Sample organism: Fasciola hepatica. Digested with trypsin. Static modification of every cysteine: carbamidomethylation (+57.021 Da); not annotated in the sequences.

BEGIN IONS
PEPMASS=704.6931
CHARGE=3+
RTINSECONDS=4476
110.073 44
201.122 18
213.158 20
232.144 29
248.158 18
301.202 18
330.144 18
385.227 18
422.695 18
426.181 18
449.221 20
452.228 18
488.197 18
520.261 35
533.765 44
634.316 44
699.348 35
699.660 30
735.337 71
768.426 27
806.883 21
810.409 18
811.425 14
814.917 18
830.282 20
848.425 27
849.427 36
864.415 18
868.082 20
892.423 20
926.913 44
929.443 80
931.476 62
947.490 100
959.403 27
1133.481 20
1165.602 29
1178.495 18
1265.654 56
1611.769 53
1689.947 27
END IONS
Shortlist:
  MRQPITSDHVVLTWTDGR	0.90
Formula: C91H146N28O28S
Theoretical neutral mass: 2111.0582 Da
Precursor error: -0.3 ppm
Backbone bonds with an ion: 6 of 17
Source protein: Uncharacterized protein (D915_007343, A0A2H1C3K8)
Species: Fasciola hepatica
Ion assignments: 232.144 y2 | 735.337 y6 | 848.425 y7 | 947.490 y8 | 929.443 b8 | 533.765 b9^2+ | 330.144 y3-NH3 | 1165.602 y10-H2O | 110.073 imm(H)